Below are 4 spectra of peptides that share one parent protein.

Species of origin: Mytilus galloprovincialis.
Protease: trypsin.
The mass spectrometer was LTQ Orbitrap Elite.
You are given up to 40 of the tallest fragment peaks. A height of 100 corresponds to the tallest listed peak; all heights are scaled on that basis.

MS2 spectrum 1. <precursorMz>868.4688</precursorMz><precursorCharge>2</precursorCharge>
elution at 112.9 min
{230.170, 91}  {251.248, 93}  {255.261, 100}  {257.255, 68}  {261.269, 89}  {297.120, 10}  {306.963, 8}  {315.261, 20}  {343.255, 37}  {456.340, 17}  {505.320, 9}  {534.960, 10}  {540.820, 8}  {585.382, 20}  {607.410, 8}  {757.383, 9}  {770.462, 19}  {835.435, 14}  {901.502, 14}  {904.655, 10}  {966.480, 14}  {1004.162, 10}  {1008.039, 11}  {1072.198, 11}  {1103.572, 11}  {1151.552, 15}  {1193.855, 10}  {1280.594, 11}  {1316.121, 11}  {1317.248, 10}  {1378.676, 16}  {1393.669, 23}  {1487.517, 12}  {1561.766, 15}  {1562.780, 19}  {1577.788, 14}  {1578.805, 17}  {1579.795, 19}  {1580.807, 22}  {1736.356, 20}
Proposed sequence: [TMT6plex]-LLEANMSNEEK[TMT6plex]
Probability correct: 0.99
Could also be: none in contention
Marked peaks:
{230.170, 91}[intact tag]  {251.248, 93}[?]  {255.261, 100}[?]  {257.255, 68}[?]  {261.269, 89}[?]  {297.120, 10}[?]  {306.963, 8}[?]  {315.261, 20}[a1]  {343.255, 37}[b1]  {456.340, 17}[b2]  {505.320, 9}[y2]  {534.960, 10}[?]  {540.820, 8}[?]  {585.382, 20}[b3]  {607.410, 8}[?]  {757.383, 9}[?]  {770.462, 19}[b5]  {835.435, 14}[y5]  {901.502, 14}[b6]  {904.655, 10}[?]  {966.480, 14}[y6]  {1004.162, 10}[?]  {1008.039, 11}[?]  {1072.198, 11}[?]  {1103.572, 11}[?]  {1151.552, 15}[y8]  {1193.855, 10}[?]  {1280.594, 11}[y9]  {1316.121, 11}[?]  {1317.248, 10}[?]  {1378.676, 16}[?]  {1393.669, 23}[y10]  {1487.517, 12}[?]  {1561.766, 15}[?]  {1562.780, 19}[?]  {1577.788, 14}[?]  {1578.805, 17}[?]  {1579.795, 19}[?]  {1580.807, 22}[?]  {1736.356, 20}[?]

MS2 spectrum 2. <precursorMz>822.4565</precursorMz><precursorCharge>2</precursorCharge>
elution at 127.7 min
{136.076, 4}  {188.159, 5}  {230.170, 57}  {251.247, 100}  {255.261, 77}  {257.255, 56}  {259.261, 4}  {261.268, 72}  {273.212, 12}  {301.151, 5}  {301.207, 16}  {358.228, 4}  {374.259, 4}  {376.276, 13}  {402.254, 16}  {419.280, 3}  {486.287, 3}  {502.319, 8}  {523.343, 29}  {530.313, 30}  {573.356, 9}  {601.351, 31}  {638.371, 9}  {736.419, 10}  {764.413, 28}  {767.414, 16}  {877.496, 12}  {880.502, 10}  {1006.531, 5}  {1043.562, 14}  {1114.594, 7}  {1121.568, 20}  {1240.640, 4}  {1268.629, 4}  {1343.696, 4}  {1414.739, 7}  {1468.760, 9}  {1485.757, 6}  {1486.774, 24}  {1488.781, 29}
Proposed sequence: [TMT6plex]-ATQAYIEDFK[TMT6plex]
Probability correct: 0.99
Could also be: none in contention
Marked peaks:
{136.076, 4}[Imm-Y]  {188.159, 5}[?]  {230.170, 57}[intact tag]  {251.247, 100}[?]  {255.261, 77}[?]  {257.255, 56}[?]  {259.261, 4}[?]  {261.268, 72}[?]  {273.212, 12}[a1]  {301.151, 5}[int(TQA)]  {301.207, 16}[b1]  {358.228, 4}[?]  {374.259, 4}[a2]  {376.276, 13}[y1]  {402.254, 16}[b2]  {419.280, 3}[?]  {486.287, 3}[?]  {502.319, 8}[a3]  {523.343, 29}[y2]  {530.313, 30}[b3]  {573.356, 9}[a4]  {601.351, 31}[b4]  {638.371, 9}[y3]  {736.419, 10}[a5]  {764.413, 28}[b5]  {767.414, 16}[y4]  {877.496, 12}[b6]  {880.502, 10}[y5]  {1006.531, 5}[b7]  {1043.562, 14}[y6]  {1114.594, 7}[y7]  {1121.568, 20}[b8]  {1240.640, 4}[a9]  {1268.629, 4}[b9]  {1343.696, 4}[y9]  {1414.739, 7}[?]  {1468.760, 9}[?]  {1485.757, 6}[?]  {1486.774, 24}[?]  {1488.781, 29}[?]

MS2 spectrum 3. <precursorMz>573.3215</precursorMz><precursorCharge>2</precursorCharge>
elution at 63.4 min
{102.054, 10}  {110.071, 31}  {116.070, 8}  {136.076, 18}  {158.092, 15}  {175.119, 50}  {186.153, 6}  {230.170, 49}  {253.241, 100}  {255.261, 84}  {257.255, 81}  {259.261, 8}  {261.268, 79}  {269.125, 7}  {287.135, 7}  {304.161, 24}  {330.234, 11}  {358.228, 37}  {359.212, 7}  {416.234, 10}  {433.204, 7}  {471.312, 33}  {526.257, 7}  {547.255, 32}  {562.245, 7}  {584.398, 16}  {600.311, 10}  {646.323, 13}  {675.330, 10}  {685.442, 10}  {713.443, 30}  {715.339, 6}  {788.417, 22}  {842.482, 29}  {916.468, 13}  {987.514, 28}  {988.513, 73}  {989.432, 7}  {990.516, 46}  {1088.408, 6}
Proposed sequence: [TMT6plex]-QIIEEER
Probability correct: 0.99
Could also be: none in contention
Marked peaks:
{102.054, 10}[Imm-E]  {110.071, 31}[?]  {116.070, 8}[?]  {136.076, 18}[?]  {158.092, 15}[y1-NH3]  {175.119, 50}[y1]  {186.153, 6}[?]  {230.170, 49}[intact tag]  {253.241, 100}[?]  {255.261, 84}[?]  {257.255, 81}[?]  {259.261, 8}[?]  {261.268, 79}[?]  {269.125, 7}[?]  {287.135, 7}[y2-NH3]  {304.161, 24}[y2]  {330.234, 11}[a1]  {358.228, 37}[b1]  {359.212, 7}[?]  {416.234, 10}[?]  {433.204, 7}[y3]  {471.312, 33}[b2]  {526.257, 7}[?]  {547.255, 32}[?]  {562.245, 7}[y4]  {584.398, 16}[b3]  {600.311, 10}[?]  {646.323, 13}[?]  {675.330, 10}[y5]  {685.442, 10}[a4]  {713.443, 30}[b4]  {715.339, 6}[?]  {788.417, 22}[y6]  {842.482, 29}[b5]  {916.468, 13}[?]  {987.514, 28}[?]  {988.513, 73}[?]  {989.432, 7}[?]  {990.516, 46}[?]  {1088.408, 6}[?]

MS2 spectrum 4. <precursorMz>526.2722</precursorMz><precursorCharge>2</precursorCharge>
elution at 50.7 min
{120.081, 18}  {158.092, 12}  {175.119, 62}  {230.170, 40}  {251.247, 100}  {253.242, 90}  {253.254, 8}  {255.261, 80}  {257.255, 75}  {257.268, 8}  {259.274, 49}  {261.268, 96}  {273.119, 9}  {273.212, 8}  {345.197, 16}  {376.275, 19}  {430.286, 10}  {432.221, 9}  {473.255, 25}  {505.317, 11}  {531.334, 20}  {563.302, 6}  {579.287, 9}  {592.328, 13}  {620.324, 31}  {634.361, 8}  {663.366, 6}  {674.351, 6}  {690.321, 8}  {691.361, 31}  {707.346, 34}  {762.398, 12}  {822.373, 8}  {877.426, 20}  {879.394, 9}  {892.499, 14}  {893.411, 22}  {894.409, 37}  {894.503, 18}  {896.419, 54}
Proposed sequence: [TMT6plex]-DQFAADR
Probability correct: 0.99
Could also be: none in contention
Marked peaks:
{120.081, 18}[Imm-F]  {158.092, 12}[y1-NH3]  {175.119, 62}[y1]  {230.170, 40}[intact tag]  {251.247, 100}[?]  {253.242, 90}[?]  {253.254, 8}[?]  {255.261, 80}[?]  {257.255, 75}[?]  {257.268, 8}[?]  {259.274, 49}[?]  {261.268, 96}[?]  {273.119, 9}[y2-NH3]  {273.212, 8}[?]  {345.197, 16}[b1]  {376.275, 19}[?]  {430.286, 10}[?]  {432.221, 9}[y4]  {473.255, 25}[b2]  {505.317, 11}[?]  {531.334, 20}[?]  {563.302, 6}[?]  {579.287, 9}[y5]  {592.328, 13}[a3]  {620.324, 31}[b3]  {634.361, 8}[?]  {663.366, 6}[a4]  {674.351, 6}[?]  {690.321, 8}[y6-NH3]  {691.361, 31}[b4]  {707.346, 34}[y6]  {762.398, 12}[b5]  {822.373, 8}[?]  {877.426, 20}[b6]  {879.394, 9}[?]  {892.499, 14}[?]  {893.411, 22}[?]  {894.409, 37}[?]  {894.503, 18}[?]  {896.419, 54}[?]

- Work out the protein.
  Meiosis-specific nuclear structural protein 1 (MGAL_10B002829, A0A8B6FQY4).

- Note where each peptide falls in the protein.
  LLEANMSNEEK (38-48), ATQAYIEDFK (275-284), DQFAADR (452-458), QIIEEER (477-483).

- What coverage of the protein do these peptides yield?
  Coverage 7% (35/537 residues).